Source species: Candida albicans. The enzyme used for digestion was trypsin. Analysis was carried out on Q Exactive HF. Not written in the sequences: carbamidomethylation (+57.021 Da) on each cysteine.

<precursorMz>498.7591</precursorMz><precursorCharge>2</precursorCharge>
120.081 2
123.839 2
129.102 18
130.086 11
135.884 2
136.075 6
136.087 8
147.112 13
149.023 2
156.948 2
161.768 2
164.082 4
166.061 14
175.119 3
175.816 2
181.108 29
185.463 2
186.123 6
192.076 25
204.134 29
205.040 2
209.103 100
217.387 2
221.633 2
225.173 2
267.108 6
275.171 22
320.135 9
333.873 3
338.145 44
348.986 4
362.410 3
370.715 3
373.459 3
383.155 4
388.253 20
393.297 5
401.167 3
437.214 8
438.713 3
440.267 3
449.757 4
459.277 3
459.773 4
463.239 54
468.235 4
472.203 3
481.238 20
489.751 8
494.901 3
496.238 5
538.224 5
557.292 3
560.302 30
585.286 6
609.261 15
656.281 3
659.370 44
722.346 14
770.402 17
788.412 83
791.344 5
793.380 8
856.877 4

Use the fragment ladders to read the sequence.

Precursor neutral mass is 995.504 Da (m/z 498.7591, charge state 2+).

The y series goes from the C-terminus, and its starting value is water plus a proton (19.018):
y1 147.112: +128.094 = K
y2 204.134: +57.022 = G
y3 275.171: +71.037 = A
y4 388.253: +113.082 = L/I
y6 560.302: +172.049 = possibly D + G
y7 659.370: +99.068 = V
y8 788.412: +129.042 = E
How far from the last y ion to MH+? 208.10 = possibly A + H

b series, N-terminal residue first, counted from a proton (1.007):
b2 209.103: +208.096 = possibly A + H
b3 338.145: +129.042 = E
b4 437.214: +99.069 = V
b6 609.261: +172.047 = possibly D + G
b7 722.346: +113.085 = L/I
b8 793.380: +71.034 = A
Final b -> MH+ less water: 185.12 = possibly G + K

Partial sequence: <gap 208.096>EV<gap 172.047>LAGK. Leu and Ile weigh the same, so both are written L.

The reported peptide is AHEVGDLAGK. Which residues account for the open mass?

208.096 = AH (calculated 208.096)
172.047 = GD (calculated 172.048)
The peptide's calculated mass is 995.504 Da.

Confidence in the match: 0.99
Peak assignments:
147.112	y1
204.134	y2
275.171	y3
388.253	y4
560.302	y6
659.370	y7
788.412	y8
463.239	y9++
209.103	b2
338.145	b3
437.214	b4
609.261	b6
722.346	b7
793.380	b8
129.102	y1-H2O
130.086	y1-NH3
186.123	y2-H2O
770.402	y8-H2O
320.135	b3-H2O
181.108	a2
489.751	prec-H2O++
267.108	internal HE
401.167	internal EVGD